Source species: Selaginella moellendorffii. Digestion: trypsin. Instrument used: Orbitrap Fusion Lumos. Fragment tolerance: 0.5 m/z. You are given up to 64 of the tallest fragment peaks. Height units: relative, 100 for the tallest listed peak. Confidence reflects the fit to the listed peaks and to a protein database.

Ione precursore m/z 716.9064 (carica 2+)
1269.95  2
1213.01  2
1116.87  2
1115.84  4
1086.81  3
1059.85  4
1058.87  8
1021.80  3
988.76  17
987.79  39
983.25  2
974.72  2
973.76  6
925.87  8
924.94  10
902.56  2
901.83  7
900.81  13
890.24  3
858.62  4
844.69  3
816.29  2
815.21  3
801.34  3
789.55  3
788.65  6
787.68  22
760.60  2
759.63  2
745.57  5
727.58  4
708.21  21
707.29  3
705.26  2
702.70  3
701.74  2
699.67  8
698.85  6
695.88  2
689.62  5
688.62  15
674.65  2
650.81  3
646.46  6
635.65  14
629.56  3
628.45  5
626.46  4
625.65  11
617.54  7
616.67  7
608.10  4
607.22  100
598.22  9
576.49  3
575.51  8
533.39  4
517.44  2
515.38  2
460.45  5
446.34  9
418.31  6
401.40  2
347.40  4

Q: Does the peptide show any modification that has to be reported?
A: Negative.

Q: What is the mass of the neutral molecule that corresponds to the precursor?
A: Take the m/z, subtract 1.00728, multiply what remains by 2, and you get 1431.798 Da.

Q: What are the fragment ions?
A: [(460.45, "y(4)"), (575.51, "y(5) +D"), (688.62, "y(6) +I"), (787.68, "y(7) +V"), (900.81, "y(8) +L"), (987.79, "y(9) +S"), (1058.87, "y(10) +A"), (1115.84, "y(11) +G"), (1213.01, "y(12) +P"), (607.22, "y(12)^2"), (1269.95, "y(13) +G"), (635.65, "y(13)^2"), (446.34, "b(5)"), (533.39, "b(6) +S"), (646.46, "b(7) +L"), (745.57, "b(8) +V"), (858.62, "b(9) +I"), (973.76, "b(10) +D"), (1086.81, "b(11) +L"), (598.22, "y(12)-H2O^2"), (515.38, "b(6)-H2O"), (628.45, "b(7)-H2O"), (727.58, "b(8)-H2O"), (418.31, "a(5)"), (708.21, "p-H2O^2"), (576.49, "y(5) M+1"), (629.56, "b(7)-H2O M+1"), (689.62, "y(6) M+1"), (788.65, "y(7) M+1"), (901.83, "y(8) M+1"), (974.72, "b(10) M+1"), (988.76, "y(9) M+1"), (1059.85, "y(10) M+1"), (1116.87, "y(11) M+1")]

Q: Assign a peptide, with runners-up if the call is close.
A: YGPGASLVIDLTVK 99%

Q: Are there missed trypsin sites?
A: No site was missed.

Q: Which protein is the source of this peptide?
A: ATP synthase delta chain, chloroplastic (SELMODRAFT_159770, D8SZW1), residues 216 to 229 (shared; other genes: 1).

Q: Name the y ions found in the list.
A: y4, y5, y6, y7, y8, y9, y10, y11, y12 and y13.

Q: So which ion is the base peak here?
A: Identity of m/z 607.22: y(12)^2 - the last 12 residues (PGASLVIDLTVK), charge 2+.